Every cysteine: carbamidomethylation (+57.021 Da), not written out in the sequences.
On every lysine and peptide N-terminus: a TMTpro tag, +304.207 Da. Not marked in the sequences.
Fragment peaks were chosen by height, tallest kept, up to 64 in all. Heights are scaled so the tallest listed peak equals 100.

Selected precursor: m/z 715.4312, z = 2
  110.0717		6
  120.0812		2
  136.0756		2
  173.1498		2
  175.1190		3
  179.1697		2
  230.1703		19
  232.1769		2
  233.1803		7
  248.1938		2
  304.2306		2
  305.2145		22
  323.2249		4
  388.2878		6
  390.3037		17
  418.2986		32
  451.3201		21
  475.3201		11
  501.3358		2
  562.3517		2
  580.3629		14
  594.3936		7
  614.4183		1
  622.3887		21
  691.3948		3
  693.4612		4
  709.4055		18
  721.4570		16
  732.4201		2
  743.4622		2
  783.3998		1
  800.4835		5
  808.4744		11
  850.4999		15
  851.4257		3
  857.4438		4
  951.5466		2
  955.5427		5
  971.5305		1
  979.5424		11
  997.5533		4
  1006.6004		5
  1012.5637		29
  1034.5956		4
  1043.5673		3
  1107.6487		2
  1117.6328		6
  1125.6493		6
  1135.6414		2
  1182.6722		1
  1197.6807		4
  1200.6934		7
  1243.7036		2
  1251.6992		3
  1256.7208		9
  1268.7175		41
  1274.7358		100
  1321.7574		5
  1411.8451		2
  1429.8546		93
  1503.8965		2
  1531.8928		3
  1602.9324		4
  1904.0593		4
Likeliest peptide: VAFVEEK
How sure: 99%
Modified residues: only the fixed ones
Calculated monoisotopic mass: 1428.8474 Da
Error: +0.3 ppm
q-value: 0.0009
Organism: Python bivittatus
Interpreted peaks: 120.08 is F immonium, 305.21 is intact tag, 451.32 is y1, 475.32 is b2, 562.35 is y2-H2O, 580.36 is y2, 594.39 is a3, 622.39 is b3, 691.39 is y3-H2O, 693.46 is a4, 709.41 is y3, 721.46 is b4, 808.47 is y4, 850.50 is b5, 951.55 is a6, 955.54 is y5, 979.54 is b6, 1429.85 is parent

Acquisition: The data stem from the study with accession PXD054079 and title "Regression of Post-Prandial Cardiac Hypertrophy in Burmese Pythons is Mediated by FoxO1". Sample species: Python bivittatus. Recorded for this sample: material: heart ventricle tissue; mixed: pooled feeding timepoints (TMT multiplex). Proteolysis was carried out with trypsin. Which instrument? Q Exactive HF-X. Processing: isotope clusters collapsed and converted to charge 1; other peaks left as measured.